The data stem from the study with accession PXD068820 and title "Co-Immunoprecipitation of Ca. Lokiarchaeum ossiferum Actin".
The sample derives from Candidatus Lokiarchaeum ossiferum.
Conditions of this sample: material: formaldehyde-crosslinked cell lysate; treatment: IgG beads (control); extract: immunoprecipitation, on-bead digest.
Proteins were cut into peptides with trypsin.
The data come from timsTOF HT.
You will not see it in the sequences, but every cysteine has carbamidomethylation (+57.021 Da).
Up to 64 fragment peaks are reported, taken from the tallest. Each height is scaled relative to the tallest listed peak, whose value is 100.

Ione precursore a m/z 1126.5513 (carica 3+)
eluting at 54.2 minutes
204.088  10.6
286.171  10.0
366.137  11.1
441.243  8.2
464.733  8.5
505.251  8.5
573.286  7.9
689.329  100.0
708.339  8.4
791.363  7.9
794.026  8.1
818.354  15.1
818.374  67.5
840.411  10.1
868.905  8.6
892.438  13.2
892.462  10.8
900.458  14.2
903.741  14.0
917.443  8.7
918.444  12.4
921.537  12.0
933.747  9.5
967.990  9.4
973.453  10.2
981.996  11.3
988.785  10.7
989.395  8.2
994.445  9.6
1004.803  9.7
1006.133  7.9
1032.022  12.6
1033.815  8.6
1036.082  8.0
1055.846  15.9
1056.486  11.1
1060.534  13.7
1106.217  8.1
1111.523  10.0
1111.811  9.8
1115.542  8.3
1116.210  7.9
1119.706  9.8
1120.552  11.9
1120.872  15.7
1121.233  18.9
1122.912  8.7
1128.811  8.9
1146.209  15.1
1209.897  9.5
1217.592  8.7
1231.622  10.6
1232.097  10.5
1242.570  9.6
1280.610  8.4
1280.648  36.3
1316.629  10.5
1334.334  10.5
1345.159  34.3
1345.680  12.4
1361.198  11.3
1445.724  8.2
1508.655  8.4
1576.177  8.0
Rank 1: IVGYNTEADVHFVPVSAYVGDNLVEPSPNM(+15.99)K
Assignment confidence: very likely
PTMs: oxidation on M30; Chemical formula: C151H229N37O49S; Monoisotopic mass: 3376.6286 Da; Share of listed intensity explained: 44%; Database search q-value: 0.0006; Source protein: Elongation factor 1-alpha (tuf, A0ABY6HQ50); Protein positions: 180-210
Assigned peaks: y4 = 505.251, y6 = 689.329, y7 = 818.374, y8 = 917.443, y12 = 1316.629, y13^2+ = 708.339, y16^2+ = 868.905, y17^2+ = 918.444, b13 = 1445.724, b17^2+ = 900.458, b18^2+ = 981.996, b24^2+ = 1280.648, b25^2+ = 1345.159, y11-17 = 1242.570, b18-17^2+ = 973.453, precursor-18^3+ = 1120.552, precursor-17^3+ = 1120.872